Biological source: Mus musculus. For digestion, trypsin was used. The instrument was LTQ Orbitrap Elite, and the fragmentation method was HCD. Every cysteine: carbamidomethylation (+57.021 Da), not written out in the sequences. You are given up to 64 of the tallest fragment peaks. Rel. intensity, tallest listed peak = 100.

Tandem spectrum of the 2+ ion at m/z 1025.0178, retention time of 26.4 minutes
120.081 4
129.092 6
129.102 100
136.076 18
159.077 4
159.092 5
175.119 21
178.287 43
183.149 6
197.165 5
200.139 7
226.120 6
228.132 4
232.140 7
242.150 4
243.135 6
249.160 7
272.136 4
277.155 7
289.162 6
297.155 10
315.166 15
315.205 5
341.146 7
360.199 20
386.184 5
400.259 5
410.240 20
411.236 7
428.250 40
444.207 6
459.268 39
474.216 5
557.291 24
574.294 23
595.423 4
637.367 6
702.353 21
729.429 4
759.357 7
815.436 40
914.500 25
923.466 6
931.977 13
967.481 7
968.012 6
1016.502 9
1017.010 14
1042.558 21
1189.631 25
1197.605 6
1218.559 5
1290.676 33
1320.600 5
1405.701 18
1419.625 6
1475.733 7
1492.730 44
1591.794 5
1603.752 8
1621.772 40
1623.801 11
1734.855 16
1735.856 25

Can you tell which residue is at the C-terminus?
That is arginine (R).

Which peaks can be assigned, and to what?
120.081 (immonium F), 159.077 (a2), 175.119 (y1), 200.139 (internal AK), 228.132 (internal QV), 242.150 (internal LQ), 243.135 (internal LE), 272.136 (y2-NH3), 289.162 (y2), 297.155 (b3-H2O), 315.166 (b3), 360.199 (y3), 410.240 (b4-H2O), 428.250 (b4), 459.268 (y4), 557.291 (b5), 574.294 (y5), 702.353 (y6), 759.357 (b7), 815.436 (y7), 914.500 (y8), 923.466 (y16-NH3²⁺), 931.977 (y16²⁺), 1016.502 (parent-NH3²⁺), 1017.010 (parent-NH3²⁺ 13C), 1042.558 (y9), 1189.631 (y10), 1290.676 (y11), 1405.701 (y12), 1475.733 (b13), 1492.730 (y13), 1603.752 (y14-H2O), 1621.772 (y14), 1734.855 (y15), 1735.856 (y15 13C)

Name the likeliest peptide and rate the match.
DAKLESDTFQVLQDVANR - 99%

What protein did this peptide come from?
transketolase (Tktl2, A0A0R4J2A3), residues 6 to 23.